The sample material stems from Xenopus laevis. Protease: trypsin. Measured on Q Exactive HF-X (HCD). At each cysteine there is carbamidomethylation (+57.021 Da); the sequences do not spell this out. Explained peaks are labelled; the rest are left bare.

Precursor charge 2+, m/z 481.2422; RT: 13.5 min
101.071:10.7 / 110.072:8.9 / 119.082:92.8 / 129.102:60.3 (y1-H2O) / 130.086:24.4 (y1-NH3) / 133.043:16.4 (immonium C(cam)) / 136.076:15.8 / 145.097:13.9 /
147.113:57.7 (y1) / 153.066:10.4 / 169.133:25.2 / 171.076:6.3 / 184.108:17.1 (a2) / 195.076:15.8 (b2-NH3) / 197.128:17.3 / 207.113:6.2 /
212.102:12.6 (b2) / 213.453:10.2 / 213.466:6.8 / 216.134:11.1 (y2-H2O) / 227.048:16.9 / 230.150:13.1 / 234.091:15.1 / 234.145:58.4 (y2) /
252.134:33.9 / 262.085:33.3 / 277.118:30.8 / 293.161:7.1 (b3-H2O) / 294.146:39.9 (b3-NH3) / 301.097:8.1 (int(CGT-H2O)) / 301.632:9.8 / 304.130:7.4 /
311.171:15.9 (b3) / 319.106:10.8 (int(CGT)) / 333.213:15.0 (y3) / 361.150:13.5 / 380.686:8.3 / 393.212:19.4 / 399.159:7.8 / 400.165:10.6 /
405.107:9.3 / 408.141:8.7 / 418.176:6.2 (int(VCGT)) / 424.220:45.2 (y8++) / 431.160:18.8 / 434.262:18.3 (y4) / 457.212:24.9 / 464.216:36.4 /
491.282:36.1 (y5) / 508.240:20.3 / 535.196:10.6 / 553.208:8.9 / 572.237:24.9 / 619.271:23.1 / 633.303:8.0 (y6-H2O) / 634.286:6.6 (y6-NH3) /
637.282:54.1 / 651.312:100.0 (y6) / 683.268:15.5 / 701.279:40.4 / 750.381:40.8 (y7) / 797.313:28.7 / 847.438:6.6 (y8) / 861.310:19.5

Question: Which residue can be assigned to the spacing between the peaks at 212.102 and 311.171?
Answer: The spacing comes out at 99.069. That corresponds to valine (V), residue mass 99.068.

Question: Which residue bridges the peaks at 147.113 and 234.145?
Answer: Taking the difference yields 87.032, in agreement with serine (S), residue mass 87.032.

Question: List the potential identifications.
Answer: NPVCGTVSK, probability 99%
Likely co-fragmented peptide: TCEDYM(ox)K (2+, m/z 481.68): b2 262.085, y3 457.212, y4 572.237, y5 701.279, y6 861.310